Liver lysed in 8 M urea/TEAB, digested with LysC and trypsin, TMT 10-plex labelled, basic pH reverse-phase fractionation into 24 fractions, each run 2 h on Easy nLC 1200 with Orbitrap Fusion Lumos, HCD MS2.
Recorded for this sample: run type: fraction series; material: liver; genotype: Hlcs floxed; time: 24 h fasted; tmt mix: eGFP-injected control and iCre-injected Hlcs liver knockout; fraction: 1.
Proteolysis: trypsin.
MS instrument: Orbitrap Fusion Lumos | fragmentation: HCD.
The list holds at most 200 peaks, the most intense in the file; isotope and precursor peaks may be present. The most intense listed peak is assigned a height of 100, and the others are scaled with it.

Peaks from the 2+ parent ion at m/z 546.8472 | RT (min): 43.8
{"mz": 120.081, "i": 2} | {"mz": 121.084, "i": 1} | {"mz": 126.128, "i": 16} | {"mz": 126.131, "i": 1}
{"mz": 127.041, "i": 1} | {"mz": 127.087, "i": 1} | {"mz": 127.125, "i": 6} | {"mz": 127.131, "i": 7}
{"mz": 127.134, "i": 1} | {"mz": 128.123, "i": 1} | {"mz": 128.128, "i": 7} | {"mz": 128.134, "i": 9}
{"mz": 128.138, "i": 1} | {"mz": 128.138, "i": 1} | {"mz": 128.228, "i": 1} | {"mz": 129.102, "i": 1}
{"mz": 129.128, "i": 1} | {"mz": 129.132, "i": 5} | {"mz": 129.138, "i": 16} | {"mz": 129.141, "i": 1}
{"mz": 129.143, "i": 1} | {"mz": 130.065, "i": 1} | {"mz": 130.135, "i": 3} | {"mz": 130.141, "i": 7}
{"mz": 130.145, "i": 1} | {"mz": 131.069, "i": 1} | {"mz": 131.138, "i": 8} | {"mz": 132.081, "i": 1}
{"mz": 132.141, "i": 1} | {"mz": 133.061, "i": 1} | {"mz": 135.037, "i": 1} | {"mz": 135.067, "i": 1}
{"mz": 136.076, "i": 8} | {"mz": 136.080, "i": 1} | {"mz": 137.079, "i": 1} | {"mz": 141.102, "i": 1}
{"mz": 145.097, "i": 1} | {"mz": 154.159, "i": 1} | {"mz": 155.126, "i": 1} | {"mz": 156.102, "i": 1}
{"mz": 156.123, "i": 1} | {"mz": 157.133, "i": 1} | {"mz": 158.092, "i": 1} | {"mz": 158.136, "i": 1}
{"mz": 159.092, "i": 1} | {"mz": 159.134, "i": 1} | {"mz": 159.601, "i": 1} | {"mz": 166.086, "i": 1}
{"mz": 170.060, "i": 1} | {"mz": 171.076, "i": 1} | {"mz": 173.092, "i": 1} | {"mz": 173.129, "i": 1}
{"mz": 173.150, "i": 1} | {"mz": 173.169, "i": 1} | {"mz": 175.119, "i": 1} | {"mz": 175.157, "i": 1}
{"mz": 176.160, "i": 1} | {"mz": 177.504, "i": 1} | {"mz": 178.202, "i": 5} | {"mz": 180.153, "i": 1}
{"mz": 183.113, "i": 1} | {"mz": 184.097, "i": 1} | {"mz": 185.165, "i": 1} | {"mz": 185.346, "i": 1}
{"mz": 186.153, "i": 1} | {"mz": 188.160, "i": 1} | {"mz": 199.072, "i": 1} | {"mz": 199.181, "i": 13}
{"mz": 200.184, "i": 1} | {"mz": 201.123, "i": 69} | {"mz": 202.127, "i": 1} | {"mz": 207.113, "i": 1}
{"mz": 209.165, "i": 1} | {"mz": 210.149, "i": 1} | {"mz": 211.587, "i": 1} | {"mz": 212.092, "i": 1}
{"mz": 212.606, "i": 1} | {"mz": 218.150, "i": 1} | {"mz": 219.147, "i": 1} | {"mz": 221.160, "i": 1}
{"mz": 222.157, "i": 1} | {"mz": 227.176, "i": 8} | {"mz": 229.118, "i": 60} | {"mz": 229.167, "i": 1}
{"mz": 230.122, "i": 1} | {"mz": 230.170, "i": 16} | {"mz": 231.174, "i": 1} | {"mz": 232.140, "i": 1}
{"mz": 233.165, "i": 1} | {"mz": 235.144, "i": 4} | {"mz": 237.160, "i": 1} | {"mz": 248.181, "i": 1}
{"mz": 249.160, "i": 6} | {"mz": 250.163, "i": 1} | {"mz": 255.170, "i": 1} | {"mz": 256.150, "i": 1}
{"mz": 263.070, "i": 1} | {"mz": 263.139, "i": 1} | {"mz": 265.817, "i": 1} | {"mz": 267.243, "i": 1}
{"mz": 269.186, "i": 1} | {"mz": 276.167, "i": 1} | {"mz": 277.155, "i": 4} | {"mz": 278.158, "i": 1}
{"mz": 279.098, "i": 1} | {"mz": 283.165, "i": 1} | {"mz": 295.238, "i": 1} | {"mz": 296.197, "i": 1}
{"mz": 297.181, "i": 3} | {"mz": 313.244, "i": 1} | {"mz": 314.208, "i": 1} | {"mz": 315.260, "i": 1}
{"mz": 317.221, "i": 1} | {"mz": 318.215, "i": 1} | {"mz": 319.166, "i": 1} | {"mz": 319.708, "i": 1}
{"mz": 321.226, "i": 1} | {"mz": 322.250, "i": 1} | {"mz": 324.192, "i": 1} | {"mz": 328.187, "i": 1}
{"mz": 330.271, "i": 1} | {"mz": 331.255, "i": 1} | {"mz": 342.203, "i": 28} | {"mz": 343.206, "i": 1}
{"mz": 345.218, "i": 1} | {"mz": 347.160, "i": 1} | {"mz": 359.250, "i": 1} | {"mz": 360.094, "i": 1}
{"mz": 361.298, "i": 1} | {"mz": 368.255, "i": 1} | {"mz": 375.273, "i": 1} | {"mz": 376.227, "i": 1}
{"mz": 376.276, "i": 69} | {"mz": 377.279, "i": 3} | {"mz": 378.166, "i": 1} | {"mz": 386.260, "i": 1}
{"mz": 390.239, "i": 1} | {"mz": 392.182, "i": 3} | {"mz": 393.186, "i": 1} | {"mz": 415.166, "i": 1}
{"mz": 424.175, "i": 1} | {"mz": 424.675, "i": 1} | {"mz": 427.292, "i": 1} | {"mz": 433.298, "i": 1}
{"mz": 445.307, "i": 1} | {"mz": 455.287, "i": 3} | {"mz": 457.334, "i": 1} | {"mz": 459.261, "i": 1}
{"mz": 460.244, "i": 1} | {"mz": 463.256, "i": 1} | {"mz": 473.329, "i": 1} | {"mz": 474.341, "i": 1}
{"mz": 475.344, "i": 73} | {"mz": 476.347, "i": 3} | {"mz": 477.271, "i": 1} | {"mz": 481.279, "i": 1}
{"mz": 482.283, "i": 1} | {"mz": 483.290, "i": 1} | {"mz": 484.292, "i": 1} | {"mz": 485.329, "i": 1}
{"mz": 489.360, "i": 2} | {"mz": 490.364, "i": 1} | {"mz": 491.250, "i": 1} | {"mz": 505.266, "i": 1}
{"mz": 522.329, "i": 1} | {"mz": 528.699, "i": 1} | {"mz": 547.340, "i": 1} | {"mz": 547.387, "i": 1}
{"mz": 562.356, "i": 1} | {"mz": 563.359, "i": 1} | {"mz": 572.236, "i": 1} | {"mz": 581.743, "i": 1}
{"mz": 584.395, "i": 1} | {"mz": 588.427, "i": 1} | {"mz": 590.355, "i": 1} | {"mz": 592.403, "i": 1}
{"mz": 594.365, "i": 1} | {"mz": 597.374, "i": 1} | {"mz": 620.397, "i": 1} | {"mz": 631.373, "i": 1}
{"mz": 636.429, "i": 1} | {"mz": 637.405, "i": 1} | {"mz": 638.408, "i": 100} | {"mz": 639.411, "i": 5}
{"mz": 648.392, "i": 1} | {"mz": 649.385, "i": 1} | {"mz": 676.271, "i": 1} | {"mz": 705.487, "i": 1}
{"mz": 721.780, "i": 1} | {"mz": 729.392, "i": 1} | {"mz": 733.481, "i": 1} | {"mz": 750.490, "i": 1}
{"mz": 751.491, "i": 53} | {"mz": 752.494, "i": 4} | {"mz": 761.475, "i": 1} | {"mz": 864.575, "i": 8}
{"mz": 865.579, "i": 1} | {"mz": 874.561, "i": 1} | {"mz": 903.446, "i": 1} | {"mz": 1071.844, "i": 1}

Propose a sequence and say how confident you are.
DIILYVK(+229.16) - 0.98

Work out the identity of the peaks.
126.13	reporter ion
126.13	reporter ion
127.13	reporter ion
127.13	reporter ion
127.13	reporter ion
128.12	reporter ion
128.13	reporter ion
128.13	reporter ion
128.14	reporter ion
128.14	reporter ion
129.13	reporter ion
129.13	reporter ion
129.14	reporter ion
129.14	reporter ion
129.14	reporter ion
130.14	reporter ion
130.14	reporter ion
130.15	reporter ion
131.14	reporter ion
132.14	reporter ion isotope
136.08	Y immonium
137.08	Y immonium isotope
199.18	internal II-CO
200.18	internal II-CO isotope
201.12	a(2)
202.13	a(2) isotope
227.18	internal II
229.12	b(2)
230.12	b(2) isotope
230.17	tag ion
231.17	tag ion isotope
235.14	internal YV-CO
249.16	internal LY-CO
250.16	internal LY-CO isotope
263.14	internal YV
277.16	internal LY
278.16	internal LY isotope
314.21	a(3)
324.19	b(3)-H2O
342.20	b(3)
343.21	b(3) isotope
359.25	y(1)-NH3
376.28	y(1)
377.28	y(1) isotope
390.24	internal ILY
427.29	a(4)
455.29	b(4)
457.33	y(2)-H2O
475.34	y(2)
476.35	y(2) isotope
620.40	y(3)-H2O
638.41	y(3)
639.41	y(3) isotope
733.48	y(4)-H2O
751.49	y(4)
752.49	y(4) isotope
864.58	y(5)
865.58	y(5) isotope

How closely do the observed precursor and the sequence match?
Theoretical m/z = 546.8469, thus error = +0.5 ppm.

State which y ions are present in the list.
y1, y2, y3, y4 and y5.